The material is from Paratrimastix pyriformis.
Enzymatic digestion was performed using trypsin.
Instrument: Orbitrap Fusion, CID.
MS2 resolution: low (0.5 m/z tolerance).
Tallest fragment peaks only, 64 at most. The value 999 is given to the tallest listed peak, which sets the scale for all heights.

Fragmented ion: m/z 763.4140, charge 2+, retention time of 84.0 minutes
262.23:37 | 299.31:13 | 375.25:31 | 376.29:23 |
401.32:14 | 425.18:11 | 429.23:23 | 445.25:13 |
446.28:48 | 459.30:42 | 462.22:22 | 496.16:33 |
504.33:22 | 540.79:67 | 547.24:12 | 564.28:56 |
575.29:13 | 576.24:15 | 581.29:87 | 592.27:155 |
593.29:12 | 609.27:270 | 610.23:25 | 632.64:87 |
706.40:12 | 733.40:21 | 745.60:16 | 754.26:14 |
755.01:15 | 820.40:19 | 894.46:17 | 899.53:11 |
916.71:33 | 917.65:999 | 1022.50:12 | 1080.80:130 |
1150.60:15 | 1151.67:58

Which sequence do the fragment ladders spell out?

Taking the precursor at m/z 763.4140 with its charge of 2+, we get a neutral mass of 1524.813 Da.

y ladder as read from the C-terminus, with water plus a proton (19.018) as the base:
y2 504.33: +485.31 = a gap consistent with K(+229.16) + Q
y? 632.64: +128.31 = a gap consistent with Q, or A + G
y? 733.40: +100.76 = T
y? 917.65: +184.25 = a gap consistent with A + L/I, or P + S
y? 1080.80: +163.15 = Y
y? 1151.67: +70.87 = A
From the last y ion to the intact peptide (MH+): 374.15 = a gap (residues unknown)

Starting from a proton (1.007), the b series reads from the N-terminus:
b2 262.23: +261.22 = a gap consistent with C(+57.02) + T, or F + N, or M(+15.99) + N
b3 375.25: +113.02 = L/I
b4 446.28: +71.03 = A
b5 609.27: +162.99 = Y
b6 706.40: +97.13 = P
b8 894.46: +188.06 = a gap consistent with G + M, or S + T
b? 1022.50: +128.04 = a gap consistent with Q, or A + G
b? 1150.60: +128.10 = Q
Delta (MH+ - H2O - last b): 357.21 = K(+229.16)

Given the precursor mass, the b ion at 706.40 and the y ion at 733.40 break bonds that are 87.03 apart: S

Result: {261.22}LAYPST{128.04}QK(+229.16), incomplete where a mass is shown. Read L as L or I.

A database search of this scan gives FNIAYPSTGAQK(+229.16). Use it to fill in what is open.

- FN: calculated 261.111, observed 261.22
- GA: calculated 128.059, observed 128.04
The peptide's calculated mass is 1524.814 Da.

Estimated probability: 0.99
Assigned peaks: {"b2": 262.23, "b3": 375.25, "b4-NH3": 429.23, "b4": 446.28, "y7^2+": 459.30, "y2": 504.33, "y8^2+": 540.79, "a5": 581.29, "b5-NH3": 592.27, "b5-NH3 isotope": 593.29, "b5": 609.27, "b5 isotope": 610.23, "y4": 632.64, "b6": 706.40, "y5": 733.40, "b8": 894.46, "y7": 917.65, "b10": 1022.50, "y8": 1080.80, "b11": 1150.60, "y9": 1151.67}